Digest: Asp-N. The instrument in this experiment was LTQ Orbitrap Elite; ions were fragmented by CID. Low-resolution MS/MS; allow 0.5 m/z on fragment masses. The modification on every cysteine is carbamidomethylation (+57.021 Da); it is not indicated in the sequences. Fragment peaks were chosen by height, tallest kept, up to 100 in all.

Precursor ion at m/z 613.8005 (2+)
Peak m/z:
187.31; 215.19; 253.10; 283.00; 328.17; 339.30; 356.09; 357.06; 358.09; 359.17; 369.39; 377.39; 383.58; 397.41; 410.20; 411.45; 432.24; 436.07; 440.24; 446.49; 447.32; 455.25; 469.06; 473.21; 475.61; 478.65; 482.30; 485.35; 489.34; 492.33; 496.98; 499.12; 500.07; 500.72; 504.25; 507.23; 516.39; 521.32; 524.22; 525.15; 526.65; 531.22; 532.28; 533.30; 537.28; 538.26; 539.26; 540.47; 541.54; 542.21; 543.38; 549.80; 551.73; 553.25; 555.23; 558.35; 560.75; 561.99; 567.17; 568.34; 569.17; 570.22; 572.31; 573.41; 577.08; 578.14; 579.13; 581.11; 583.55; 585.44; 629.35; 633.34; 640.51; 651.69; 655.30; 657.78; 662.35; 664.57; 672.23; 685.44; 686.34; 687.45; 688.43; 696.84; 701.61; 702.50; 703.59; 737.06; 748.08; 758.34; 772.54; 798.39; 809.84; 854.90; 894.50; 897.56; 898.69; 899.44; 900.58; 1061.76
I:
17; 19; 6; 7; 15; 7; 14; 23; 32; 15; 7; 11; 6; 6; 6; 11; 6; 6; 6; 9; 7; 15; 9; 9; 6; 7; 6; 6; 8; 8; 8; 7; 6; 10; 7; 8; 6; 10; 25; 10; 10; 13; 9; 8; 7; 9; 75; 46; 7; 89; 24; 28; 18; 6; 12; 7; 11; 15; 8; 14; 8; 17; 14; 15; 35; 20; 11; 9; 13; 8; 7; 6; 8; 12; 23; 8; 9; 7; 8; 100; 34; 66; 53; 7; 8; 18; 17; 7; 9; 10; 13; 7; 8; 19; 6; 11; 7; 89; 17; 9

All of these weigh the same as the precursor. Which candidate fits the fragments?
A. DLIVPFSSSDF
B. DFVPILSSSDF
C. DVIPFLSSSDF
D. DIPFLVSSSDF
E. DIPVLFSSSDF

Candidate C: DVIPFLSSSDF.

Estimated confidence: confident, 99%
Annotated peaks: {"b6": 685.44, "y8": 899.44, "y5": 542.21, "b6 iso1": 686.34, "y5-H2O": 524.22, "y5 iso1": 543.38, "y6": 655.30, "b2": 215.19, "y8 iso1": 900.58, "y4": 455.25, "b3": 328.17, "b5": 572.31, "b7": 772.54, "y5-H2O iso1": 525.15}